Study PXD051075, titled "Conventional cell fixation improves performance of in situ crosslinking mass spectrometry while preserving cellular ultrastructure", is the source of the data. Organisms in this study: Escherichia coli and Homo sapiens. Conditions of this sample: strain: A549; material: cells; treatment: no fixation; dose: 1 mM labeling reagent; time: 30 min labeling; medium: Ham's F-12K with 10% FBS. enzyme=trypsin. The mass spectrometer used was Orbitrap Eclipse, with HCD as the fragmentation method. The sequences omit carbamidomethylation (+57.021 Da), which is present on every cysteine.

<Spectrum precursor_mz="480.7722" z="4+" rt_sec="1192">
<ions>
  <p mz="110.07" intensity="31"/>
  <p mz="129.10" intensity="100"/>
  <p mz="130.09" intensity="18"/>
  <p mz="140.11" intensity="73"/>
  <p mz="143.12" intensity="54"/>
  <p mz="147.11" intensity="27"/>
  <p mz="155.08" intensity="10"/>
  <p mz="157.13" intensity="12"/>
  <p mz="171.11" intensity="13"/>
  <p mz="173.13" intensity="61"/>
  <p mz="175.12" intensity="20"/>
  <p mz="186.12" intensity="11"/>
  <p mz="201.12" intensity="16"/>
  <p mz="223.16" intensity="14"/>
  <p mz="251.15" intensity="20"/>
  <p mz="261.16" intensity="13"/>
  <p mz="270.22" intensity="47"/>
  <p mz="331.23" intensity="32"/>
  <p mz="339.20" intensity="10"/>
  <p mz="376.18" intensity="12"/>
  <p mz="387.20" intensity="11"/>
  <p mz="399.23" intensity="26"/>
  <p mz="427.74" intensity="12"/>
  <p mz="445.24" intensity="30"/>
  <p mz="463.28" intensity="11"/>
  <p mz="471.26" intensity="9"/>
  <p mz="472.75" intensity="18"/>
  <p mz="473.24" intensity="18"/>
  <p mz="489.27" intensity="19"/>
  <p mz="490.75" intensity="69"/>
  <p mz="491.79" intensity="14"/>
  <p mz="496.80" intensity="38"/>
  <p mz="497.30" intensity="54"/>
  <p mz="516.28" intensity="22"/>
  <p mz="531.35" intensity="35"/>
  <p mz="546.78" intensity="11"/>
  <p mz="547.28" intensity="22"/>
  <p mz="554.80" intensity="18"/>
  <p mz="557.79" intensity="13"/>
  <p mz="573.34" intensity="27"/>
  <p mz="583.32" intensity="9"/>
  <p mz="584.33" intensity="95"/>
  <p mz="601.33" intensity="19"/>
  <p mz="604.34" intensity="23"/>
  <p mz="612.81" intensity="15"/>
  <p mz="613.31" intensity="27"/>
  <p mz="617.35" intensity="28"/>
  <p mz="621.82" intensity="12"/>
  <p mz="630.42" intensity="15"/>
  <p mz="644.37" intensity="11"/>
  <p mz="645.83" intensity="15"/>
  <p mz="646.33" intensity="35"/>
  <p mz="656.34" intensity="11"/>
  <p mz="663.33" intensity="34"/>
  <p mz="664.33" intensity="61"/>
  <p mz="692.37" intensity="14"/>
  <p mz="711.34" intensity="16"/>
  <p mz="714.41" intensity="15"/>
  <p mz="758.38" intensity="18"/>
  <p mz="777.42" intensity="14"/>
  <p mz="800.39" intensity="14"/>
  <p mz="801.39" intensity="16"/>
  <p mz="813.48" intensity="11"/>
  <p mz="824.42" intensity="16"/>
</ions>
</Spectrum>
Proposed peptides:
  AVAREESGKPGAHVTVK(prop)K, probability 40%
  other, probability 60%
Fragment assignments:
mz,ion
129.10,y1-18
143.12,a2
496.80,y9^2+
531.35,y4
331.23,y2
110.07,imm(H)
147.11,y1
130.09,y1-17
630.42,y5
645.83,b13^2+
800.39,b8
171.11,b2
656.34,b6